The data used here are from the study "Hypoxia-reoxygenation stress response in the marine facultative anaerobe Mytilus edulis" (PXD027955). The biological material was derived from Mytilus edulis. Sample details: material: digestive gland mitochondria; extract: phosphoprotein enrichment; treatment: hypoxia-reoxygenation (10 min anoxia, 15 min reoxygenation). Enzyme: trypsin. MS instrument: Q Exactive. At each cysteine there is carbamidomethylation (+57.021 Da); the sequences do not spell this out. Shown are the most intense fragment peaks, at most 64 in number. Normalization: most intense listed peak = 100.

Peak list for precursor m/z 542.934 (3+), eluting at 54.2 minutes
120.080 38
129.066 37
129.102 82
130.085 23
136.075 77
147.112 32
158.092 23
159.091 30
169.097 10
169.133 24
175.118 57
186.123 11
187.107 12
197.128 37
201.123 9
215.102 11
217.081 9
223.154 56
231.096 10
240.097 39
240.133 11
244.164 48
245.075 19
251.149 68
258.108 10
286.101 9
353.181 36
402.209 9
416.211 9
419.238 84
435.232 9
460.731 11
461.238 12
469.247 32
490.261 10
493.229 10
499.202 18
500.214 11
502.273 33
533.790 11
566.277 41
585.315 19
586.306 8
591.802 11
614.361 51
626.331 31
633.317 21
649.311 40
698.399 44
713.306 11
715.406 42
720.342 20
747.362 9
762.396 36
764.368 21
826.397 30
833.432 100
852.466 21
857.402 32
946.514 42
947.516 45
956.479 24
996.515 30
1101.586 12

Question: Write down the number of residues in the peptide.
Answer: The peptide has 15 residues.

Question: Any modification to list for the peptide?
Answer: None.

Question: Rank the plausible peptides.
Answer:
1. VDETWGSHTAPVATR, 0.99

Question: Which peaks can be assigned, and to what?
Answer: {"175.118": "y1", "614.361": "y6", "715.406": "y7", "852.466": "y8", "996.515": "y10", "591.802": "y11^2+", "215.102": "b2", "158.092": "y1-NH3", "633.317": "y12-H2O^2+", "187.107": "a2", "159.091": "immonium W"}

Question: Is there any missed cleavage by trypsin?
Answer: None were missed.

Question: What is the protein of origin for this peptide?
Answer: ADPGK (MEDL_23858, A0A8S3RU46), residues 195 to 209.

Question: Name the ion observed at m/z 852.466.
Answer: The peak at m/z 852.466 is the ion y8, which here means the last 8 residues (HTAPVATR), charge 1+.

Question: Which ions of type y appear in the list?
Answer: y1, y6, y7, y8, y10 and y11.